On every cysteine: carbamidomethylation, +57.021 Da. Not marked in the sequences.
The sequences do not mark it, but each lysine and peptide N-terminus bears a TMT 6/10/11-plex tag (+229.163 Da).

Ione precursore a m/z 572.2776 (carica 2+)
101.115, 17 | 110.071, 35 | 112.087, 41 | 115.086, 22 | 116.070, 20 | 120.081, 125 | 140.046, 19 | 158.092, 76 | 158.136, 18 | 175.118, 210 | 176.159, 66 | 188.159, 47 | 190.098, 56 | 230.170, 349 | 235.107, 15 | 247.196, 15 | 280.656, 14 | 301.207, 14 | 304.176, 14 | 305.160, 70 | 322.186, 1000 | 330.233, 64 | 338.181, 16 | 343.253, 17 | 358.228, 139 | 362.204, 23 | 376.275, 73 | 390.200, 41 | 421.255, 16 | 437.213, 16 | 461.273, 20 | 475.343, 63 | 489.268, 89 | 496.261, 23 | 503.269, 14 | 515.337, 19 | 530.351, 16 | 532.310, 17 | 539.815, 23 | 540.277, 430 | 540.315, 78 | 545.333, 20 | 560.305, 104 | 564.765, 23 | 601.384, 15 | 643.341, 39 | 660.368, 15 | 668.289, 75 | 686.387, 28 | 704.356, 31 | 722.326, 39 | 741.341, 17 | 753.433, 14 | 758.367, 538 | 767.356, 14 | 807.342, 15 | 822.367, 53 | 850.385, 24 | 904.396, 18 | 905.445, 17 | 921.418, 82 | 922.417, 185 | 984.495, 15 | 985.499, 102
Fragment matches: 112.087 -> imm R-NH3, 120.081 -> imm F, 158.092 -> y1-NH3, 175.118 -> y1, 230.170 -> intact tag, 304.176 -> y2-H2O, 305.160 -> y2-NH3, 322.186 -> y2, 330.233 -> a1, 358.228 -> b1, 437.213 -> y3, 461.273 -> a2, 489.268 -> b2, 532.310 -> a3, 540.277 -> prec-CH4SO²⁺, 560.305 -> b3, 643.341 -> b4-CH4SO, 722.326 -> y6-CH4SO, 758.367 -> b5-CH4SO, 822.367 -> b5
Candidate: QMAM(+15.99)DFR (99%)
Modifications: oxidation on M4
Theoretical neutral mass: 1142.5415 Da
Matched intensity: 70%
Cleavages seen: 6 of 6
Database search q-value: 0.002
Protein's organism: Nematostella vectensis
Precursor neutral mass: 1142.541 Da
Residues the ladder does not order: none

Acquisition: The sample was sourced from Nematostella vectensis. The sample: material: decellularized mesoglea (extracellular matrix). The proteins were cleaved with trypsin. Instrument = Q Exactive.